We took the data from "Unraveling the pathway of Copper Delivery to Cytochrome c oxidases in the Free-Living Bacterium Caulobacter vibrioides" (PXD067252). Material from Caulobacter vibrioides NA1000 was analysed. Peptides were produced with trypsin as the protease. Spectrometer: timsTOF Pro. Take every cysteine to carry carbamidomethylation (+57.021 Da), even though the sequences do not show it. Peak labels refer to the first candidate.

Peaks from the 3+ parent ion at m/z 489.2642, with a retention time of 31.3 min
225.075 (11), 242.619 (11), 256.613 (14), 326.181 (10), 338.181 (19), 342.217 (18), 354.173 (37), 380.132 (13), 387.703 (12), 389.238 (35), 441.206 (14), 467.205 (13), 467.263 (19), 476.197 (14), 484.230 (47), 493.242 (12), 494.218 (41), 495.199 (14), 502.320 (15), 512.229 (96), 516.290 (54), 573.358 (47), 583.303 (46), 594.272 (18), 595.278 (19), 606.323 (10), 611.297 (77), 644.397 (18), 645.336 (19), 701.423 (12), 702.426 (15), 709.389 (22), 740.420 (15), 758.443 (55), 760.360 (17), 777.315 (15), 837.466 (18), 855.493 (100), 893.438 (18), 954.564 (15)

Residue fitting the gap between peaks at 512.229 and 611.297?
Difference 99.068, in line with valine (V) (residue mass 99.068).

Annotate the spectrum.
y(3) (389.238), y(4) (502.320), y(5) (573.358), y(6) (644.397), y(7) (701.423), y(8) (758.443), y(9) (855.493), y(10) (954.564), b(4) (512.229), b(4)^2 (256.613), b(5) (611.297), b(9) (893.438), y(8)-18 (740.420), b(4)-18 (494.218), a(4) (484.230), a(5) (583.303), THV internal (338.181), PGGAAL internal (467.263)

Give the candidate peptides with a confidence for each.
* CLTHVPGGAALLEK | very strong

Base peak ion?
At m/z 855.493: y(9), corresponding to the last 9 residues (PGGAALLEK), charge 1+.

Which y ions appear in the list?
y3, y4, y5, y6, y7, y8, y9 and y10.

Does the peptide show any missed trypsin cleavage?
None were missed.